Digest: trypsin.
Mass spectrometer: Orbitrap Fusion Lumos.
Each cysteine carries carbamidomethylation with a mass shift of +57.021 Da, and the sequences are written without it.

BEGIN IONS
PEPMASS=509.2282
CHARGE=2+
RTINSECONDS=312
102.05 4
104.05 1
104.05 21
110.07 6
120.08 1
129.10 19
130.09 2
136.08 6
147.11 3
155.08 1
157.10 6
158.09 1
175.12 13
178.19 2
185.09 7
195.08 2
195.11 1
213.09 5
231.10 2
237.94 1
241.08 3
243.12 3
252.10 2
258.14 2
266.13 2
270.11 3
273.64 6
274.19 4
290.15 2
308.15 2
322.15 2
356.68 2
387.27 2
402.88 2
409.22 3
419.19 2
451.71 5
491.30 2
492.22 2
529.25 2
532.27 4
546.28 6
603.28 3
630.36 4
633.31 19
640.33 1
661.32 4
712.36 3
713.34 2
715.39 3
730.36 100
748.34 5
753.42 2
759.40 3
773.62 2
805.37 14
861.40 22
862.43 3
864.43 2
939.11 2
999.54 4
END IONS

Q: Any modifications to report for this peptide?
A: Nope.

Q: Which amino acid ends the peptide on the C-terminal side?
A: The residue is arginine (R).

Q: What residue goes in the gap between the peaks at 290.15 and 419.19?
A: The interval measures 129.04 and matches glutamate (E), residue mass 129.04.

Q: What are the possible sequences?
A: DPGSEIEDR (high)

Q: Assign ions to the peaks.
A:
| m/z | ion |
|---|---|
| 805.37 | y7 |
| 175.12 | y1 |
| 185.09 | a2 |
| 748.34 | y6 |
| 451.71 | y8^2+ |
| 213.09 | b2 |
| 102.05 | immonium E |
| 532.27 | y4 |
| 661.32 | y5 |
| 270.11 | b3 |
| 419.19 | y3 |
| 195.08 | b2-H2O |
| 252.10 | b3-H2O |
| 290.15 | y2 |
| 158.09 | y1-NH3 |

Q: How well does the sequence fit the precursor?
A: The error is +0.8 ppm, given a calculated m/z of 509.2278.